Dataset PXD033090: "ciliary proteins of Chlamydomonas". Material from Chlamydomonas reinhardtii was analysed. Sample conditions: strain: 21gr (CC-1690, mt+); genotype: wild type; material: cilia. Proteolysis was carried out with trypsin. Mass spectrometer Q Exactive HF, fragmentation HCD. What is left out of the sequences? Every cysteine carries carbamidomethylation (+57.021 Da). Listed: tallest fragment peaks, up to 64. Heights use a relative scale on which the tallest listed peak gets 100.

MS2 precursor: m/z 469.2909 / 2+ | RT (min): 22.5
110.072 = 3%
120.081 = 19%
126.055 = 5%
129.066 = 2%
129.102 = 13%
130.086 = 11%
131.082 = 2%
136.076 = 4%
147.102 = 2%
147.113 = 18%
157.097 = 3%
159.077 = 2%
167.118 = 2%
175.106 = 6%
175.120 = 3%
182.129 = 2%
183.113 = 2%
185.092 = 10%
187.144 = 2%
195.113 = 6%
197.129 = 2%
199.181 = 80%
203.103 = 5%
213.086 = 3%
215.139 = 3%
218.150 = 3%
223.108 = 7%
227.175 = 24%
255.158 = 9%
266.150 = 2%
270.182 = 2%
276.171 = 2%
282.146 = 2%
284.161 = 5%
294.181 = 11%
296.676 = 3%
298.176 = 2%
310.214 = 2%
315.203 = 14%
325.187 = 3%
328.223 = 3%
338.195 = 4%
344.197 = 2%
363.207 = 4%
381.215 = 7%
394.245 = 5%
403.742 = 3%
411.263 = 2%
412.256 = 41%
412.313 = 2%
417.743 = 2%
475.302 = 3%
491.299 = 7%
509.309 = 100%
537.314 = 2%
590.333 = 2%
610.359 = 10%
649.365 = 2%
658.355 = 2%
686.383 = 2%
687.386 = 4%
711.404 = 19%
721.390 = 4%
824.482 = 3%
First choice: LLTTPPPAK
ID confidence: almost certain
Close rivals: -
Mods: none | Precursor mass error: +3.0 ppm | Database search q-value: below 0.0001 | Source protein: Uncharacterized protein (CHLRE_13g573500v5, A8HSW0) | Neutral mass: 936.567 Da | Order not shown by the fragments: none
Assignments: y(1) at 147.113, y(2) at 218.150, y(3) at 315.203, y(4) at 412.256, y(5) at 509.309, y(5)(2+) at 255.158, y(6) at 610.359, y(7) at 711.404, y(8) at 824.482, b(2) at 227.175, b(3) at 328.223, y(1)-H2O at 129.102, y(1)-NH3 at 130.086, y(3)-NH3 at 298.176, y(4)-H2O at 394.245, y(6)-H2O(2+) at 296.676, y(8)-H2O(2+) at 403.742, b(3)-H2O at 310.214, b(4)-H2O at 411.263, a(2) at 199.181, PP-CO internal at 167.118, TT-CO internal at 175.106, TT-H2O internal at 185.092, LT-CO internal at 187.144, PP internal at 195.113, LT-H2O internal at 197.129, TT internal at 203.103, LT internal at 215.139, PPA internal at 266.150